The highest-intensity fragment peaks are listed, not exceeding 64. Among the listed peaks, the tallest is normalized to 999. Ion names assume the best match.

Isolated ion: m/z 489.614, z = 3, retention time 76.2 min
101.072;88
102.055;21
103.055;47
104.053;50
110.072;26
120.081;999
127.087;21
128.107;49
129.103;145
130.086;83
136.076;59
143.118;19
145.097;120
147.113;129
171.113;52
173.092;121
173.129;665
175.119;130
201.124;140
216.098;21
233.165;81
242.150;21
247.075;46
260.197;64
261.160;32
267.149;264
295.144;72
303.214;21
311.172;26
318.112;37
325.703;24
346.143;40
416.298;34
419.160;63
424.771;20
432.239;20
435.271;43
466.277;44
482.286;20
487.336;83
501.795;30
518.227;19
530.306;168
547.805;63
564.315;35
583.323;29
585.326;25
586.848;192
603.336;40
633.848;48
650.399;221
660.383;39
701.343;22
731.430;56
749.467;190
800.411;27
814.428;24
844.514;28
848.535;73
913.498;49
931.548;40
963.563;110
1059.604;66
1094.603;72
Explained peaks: {"y1": 147.113, "y2": 260.197, "y5": 603.336, "y6": 731.430, "y7": 844.514, "y8": 931.548, "y8++": 466.277, "y9++": 501.795, "y10": 1059.604, "y10++": 530.306, "y11++": 586.848, "y12++": 660.383, "b2": 295.144, "y1-H2O": 129.103, "y1-NH3": 130.086, "y5-H2O": 585.326, "a2": 267.149, "internal LG-CO": 143.118, "internal LG": 171.113, "internal SL-CO": 173.129, "internal SL": 201.124, "internal GAS": 216.098, "internal FL-CO": 233.165, "internal LGA": 242.150, "internal FL": 261.160, "imm(E)": 102.055, "imm(F)": 120.081}
Best hit: FFLGASLKDEVLK (secure, 99%)
Mods: none
Monoisotopic mass: 1465.8181 Da
Explained intensity: 62%
Protein's organism: Homo sapiens
Neutral mass: 1465.820 Da
Order not fixed by the main ion series: D9-V11

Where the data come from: The sample originates from Homo sapiens. Recorded for this sample: material: bladder tissue; method: LC-MS/MS, Q Exactive HF. Spectra were acquired by HCD fragmentation.